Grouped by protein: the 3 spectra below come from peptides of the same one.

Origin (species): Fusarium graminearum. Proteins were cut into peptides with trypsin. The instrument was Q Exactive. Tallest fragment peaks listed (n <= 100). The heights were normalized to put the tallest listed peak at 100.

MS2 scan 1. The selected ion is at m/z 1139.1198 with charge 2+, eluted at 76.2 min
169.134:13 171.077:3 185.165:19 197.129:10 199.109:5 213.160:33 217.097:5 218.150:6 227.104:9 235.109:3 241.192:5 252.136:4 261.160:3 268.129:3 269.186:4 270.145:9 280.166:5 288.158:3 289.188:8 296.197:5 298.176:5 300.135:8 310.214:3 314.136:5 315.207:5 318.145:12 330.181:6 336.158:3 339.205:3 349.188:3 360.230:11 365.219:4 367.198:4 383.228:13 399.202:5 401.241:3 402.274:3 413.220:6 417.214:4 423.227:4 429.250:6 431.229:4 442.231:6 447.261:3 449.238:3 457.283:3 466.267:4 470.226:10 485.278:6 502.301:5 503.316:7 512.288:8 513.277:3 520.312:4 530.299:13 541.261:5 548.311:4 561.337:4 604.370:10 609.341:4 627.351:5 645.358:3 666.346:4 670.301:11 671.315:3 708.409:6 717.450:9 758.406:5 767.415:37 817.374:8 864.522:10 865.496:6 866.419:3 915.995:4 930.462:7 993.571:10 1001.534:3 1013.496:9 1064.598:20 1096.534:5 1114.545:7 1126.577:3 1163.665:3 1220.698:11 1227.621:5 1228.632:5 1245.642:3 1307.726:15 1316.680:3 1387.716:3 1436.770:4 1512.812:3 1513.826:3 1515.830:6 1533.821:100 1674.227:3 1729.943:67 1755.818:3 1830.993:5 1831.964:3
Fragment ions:
1533.821 y15
1729.943 y17
767.415 y15^2
213.160 b2
1064.598 y10
185.165 a2
1307.726 y13
169.134 PV-CO internal
530.299 b5-H2O
318.145 FST-H2O internal
360.230 b3
1220.698 y12
993.571 y9
864.522 y8
470.226 PESGV internal
604.370 y6
197.129 PV internal
227.104 PE internal
717.450 y7
289.188 y3
503.316 y5
429.250 b4-H2O
218.150 y2
1515.830 y15-H2O
314.136 PES internal
1830.993 y18
758.406 y15-H2O^2
298.176 TPV internal
280.166 TPV-H2O internal
199.109 TP internal
541.261 PESGVA internal
217.097 FS-H2O internal
627.351 b6-H2O
915.995 y18^2
520.312 a5
1436.770 y14
548.311 b5
423.227 PVPE internal
235.109 FS internal
261.160 LF internal
402.274 y4
645.358 b6
447.261 b4
336.158 FST internal
1163.665 y11
449.238 LFST internal
Possible identities:
1. VLFSTPVPESGVAEFLTTLAAK (prob. 0.99)

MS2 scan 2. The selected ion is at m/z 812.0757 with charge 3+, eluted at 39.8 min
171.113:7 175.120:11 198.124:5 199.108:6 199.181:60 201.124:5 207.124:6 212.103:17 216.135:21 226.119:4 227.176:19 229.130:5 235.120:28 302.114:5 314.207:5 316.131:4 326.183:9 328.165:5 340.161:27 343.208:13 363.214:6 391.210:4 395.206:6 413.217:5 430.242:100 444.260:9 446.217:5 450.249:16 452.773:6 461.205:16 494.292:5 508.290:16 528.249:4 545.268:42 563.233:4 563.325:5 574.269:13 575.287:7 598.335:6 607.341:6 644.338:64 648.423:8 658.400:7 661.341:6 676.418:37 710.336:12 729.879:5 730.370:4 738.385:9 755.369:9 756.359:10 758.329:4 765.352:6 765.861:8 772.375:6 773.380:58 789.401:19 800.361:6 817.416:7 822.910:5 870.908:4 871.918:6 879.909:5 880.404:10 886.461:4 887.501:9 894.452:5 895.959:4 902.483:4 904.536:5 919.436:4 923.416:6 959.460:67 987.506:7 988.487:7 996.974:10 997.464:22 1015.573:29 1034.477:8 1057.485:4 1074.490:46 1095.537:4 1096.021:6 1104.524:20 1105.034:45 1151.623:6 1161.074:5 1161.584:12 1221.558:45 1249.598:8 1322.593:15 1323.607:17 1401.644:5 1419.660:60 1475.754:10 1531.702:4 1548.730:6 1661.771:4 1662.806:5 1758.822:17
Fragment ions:
430.242 y4
959.460 y8
644.338 y6
1419.660 y12
199.181 a2
773.380 y7
1074.490 y9
1105.034 y19^2+i
1221.558 y10
545.268 y5
676.418 b6
1015.573 b9
235.120 PH internal
340.161 PNQ internal
216.135 SK internal
1104.524 y19^2
227.176 b2
212.103 PN internal
1758.822 y15
1323.607 y11+i
450.249 SKPH internal
508.290 b9^2
461.205 PTFD internal
1322.593 y11
343.208 y3
710.336 y12^2
1161.584 y20^2+i
175.120 y1
996.974 y17^2
1475.754 b13
756.359 y7-NH3
880.404 y15^2+i
887.501 b8
326.183 y3-NH3
738.385 b13^2
755.369 y7-H2O
444.260 b8^2
648.423 a6
658.400 b6-H2O
171.113 PT-CO internal
598.335 b11-H2O^2
765.352 y13-H2O^2
1096.021 y19-NH3^2
363.214 KPH internal
207.124 PH-CO internal
607.341 b11^2
199.108 PT internal
302.114 DW internal
201.124 LS internal
446.217 PHPN internal
729.879 b13-NH3^2
879.909 y15^2
198.124 QP-CO internal
229.130 y2-NH3
314.207 b3
413.217 y4-NH3
1401.644 y12-H2O
1161.074 y20^2
822.910 b14-NH3^2
316.131 WE internal
1661.771 y14
870.908 y15-H2O^2
895.959 b15^2
1095.537 y19-H2O^2
226.119 QP internal
528.249 y5-NH3
Possible identities:
1. LLSKPHPNQPTFDWEVDSPAR (prob. 0.99)

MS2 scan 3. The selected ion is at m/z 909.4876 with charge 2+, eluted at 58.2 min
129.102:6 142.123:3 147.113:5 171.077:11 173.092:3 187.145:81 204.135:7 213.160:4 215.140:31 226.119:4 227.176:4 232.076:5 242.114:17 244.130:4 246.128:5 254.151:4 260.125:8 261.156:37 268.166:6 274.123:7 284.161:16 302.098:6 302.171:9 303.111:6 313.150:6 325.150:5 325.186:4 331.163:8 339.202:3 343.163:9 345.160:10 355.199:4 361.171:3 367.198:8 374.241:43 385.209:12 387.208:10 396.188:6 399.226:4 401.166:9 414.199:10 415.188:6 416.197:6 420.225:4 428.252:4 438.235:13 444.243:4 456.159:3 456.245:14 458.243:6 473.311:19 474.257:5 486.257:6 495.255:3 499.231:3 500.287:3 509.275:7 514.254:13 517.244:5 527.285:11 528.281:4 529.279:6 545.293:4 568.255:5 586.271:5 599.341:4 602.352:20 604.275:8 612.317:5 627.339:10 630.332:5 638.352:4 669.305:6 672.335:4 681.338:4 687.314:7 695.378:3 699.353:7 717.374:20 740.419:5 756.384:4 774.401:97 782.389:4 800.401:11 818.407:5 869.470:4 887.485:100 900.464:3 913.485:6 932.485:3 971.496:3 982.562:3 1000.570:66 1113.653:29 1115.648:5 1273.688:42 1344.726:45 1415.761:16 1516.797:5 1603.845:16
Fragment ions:
887.485 y9
774.401 y8
187.145 a2
1000.570 y10
1344.726 y13
374.241 y4
1273.688 y12
261.156 y3
215.140 b2
1113.653 y11
717.374 y7
602.352 y6
473.311 y5
242.114 STA-H2O internal
1415.761 y14
1603.845 y16
284.161 b3-H2O
456.245 b5-H2O
385.209 b4-H2O
527.285 b6-H2O
800.401 b8-H2O
345.160 AC(+57.02)L internal
387.208 C(+57.02)LI internal
401.166 GDEV internal
302.171 b3
260.125 STA internal
331.163 STAA internal
687.314 b7-H2O
204.135 y2
274.123 C(+57.02)L internal
302.098 GDE internal
303.111 AAC(+57.02) internal
129.102 y1-H2O
416.197 AAC(+57.02)L internal
913.485 b9-H2O
458.243 AC(+57.02)LI internal
232.076 AC(+57.02) internal
818.407 b8
147.113 y1
474.257 b5
246.128 C(+57.02)L-CO internal
1516.797 y15
756.384 y8-H2O
399.226 IIGD internal
244.130 y3-NH3
545.293 b6
213.160 VL internal
227.176 LI internal
444.243 y9^2
869.470 y9-H2O
173.092 TA internal
982.562 y10-H2O
Possible identities:
1. TISTAAC(+57.02)LIIGDEVLGGK (prob. 0.99)

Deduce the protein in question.
MoaB/Mog domain-containing protein (FUG_LOCUS350217, A0A4E9DZT5, Gibberella zeae).

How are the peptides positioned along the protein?
TISTAACLIIGDEVLGGK (41-58), LLSKPHPNQPTFDWEVDSPAR (149-169), VLFSTPVPESGVAEFLTTLAAK (244-265).

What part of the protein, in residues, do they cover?
Coverage 18% (61/345 residues).